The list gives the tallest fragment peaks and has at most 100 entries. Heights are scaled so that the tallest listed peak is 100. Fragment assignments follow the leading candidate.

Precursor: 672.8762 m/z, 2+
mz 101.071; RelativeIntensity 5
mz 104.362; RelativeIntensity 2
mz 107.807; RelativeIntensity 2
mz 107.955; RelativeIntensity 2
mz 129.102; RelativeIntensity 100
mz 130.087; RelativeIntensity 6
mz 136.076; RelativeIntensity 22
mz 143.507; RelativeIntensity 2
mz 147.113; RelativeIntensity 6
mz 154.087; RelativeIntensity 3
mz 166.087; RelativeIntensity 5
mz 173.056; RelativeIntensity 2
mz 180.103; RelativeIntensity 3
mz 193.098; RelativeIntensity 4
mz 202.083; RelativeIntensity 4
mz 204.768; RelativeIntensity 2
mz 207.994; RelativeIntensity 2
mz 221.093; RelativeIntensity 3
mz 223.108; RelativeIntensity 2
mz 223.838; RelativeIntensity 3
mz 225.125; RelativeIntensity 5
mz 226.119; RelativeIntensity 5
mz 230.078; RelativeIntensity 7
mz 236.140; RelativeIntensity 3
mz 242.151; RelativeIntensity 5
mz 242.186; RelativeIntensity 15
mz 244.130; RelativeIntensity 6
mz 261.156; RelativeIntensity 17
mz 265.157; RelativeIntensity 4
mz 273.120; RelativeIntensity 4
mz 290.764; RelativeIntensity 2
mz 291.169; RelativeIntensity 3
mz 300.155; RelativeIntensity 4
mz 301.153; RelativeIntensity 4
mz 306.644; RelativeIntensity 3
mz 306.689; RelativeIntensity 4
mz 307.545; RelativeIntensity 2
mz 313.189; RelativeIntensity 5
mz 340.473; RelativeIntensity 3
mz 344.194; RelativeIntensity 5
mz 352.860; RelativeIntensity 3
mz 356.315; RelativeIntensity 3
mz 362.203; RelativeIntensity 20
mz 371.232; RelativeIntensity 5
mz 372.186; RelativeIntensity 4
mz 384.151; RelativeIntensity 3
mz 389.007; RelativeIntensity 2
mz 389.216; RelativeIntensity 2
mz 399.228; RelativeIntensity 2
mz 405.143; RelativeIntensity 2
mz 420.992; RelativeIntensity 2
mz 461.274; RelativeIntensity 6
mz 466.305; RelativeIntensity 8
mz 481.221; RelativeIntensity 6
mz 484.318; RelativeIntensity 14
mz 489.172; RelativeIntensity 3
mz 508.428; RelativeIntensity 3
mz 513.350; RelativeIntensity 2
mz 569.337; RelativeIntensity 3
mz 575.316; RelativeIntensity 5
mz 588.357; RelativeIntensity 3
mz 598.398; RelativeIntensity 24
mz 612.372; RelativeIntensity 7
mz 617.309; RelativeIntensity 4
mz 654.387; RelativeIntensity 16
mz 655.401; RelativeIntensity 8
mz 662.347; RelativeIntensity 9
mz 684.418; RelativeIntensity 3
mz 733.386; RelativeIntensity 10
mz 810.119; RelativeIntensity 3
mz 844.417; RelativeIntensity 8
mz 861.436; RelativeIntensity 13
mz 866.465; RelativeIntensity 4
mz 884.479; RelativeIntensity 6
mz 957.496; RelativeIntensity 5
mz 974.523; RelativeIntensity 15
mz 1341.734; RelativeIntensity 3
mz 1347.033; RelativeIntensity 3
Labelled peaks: y1 147.113 | y2 261.156 | y3 362.203 | y4 461.274 | y5 575.316 | y6 662.347 | y7 733.386 | y8 861.436 | y9 974.523 | b3 371.232 | b4 484.318 | b5 612.372 | b8 884.479 | y1-H2O 129.102 | y1-NH3 130.087 | y2-NH3 244.130 | y3-H2O 344.194 | y8-NH3 844.417 | y9-NH3 957.496 | b2-H2O 225.125 | b4-H2O 466.305 | b8-H2O 866.465 | int(ASN) 273.120 | int(SNV) 301.153 | int(LQA) 313.189 | int(ASNV) 372.186 | imm Q 101.071
Possible identities:
* (+42.01)-SLKLQASNVTNK	firm
Monoisotopic mass: 1343.7409 Da
Precursor error: -2.3 ppm
Explained intensity: 57%
Bond coverage: 9 of 11
From protein: RNA-binding protein Raly (RALY, Q9UKM9)
Position in protein: 2-13
Order taken from the database: S1-K3

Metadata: The sample under study is from Homo sapiens. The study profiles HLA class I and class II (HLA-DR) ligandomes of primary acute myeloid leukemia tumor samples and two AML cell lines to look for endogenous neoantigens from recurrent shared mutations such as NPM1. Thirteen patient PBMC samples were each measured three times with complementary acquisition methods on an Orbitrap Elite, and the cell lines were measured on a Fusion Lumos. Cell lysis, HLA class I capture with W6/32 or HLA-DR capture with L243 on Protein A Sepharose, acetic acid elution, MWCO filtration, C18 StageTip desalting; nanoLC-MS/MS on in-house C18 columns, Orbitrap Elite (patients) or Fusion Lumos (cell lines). Conditions of this sample: material: peripheral blood mononuclear cells; clinical group: acute myeloid leukemia; extract: HLA-bound peptides (immunoprecipitation). No enzymatic digestion preceded the measurement of these peptides. Fragmentation = HCD.